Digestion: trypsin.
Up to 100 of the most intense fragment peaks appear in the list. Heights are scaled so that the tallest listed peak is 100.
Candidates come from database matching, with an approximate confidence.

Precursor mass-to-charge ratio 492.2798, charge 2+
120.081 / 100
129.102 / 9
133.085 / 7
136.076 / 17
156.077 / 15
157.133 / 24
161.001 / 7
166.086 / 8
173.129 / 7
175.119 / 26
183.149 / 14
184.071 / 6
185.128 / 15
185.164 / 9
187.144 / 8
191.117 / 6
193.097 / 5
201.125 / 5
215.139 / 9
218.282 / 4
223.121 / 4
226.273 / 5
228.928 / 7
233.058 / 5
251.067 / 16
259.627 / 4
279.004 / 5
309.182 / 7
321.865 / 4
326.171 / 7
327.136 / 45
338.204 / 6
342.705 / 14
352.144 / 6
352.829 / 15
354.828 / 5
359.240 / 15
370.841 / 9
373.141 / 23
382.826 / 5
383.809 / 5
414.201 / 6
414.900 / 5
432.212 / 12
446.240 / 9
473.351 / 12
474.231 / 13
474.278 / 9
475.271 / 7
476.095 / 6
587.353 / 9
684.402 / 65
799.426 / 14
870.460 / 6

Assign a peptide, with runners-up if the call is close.
LADPIDIAR
Certainty: confident

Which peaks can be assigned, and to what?
y1 +R	175.119
y3 +IA	359.240
y5 +ID	587.353
y6 +P	684.402
y6^2	342.705
y7 +D	799.426
y8 +A	870.460
b2 +LA	185.128
a2	157.133
int. DPI	326.171

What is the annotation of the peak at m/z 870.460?
m/z 870.460 = y8; the last 8 residues (ADPIDIAR), charge 1+.

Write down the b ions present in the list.
b2.

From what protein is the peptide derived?
3-ketoacyl-ACP reductase (fabG, A0A918Q234, Echinicola pacifica), residues 208 to 216.

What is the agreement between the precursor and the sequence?
We calculate m/z 492.2796, so the error is +0.3 ppm.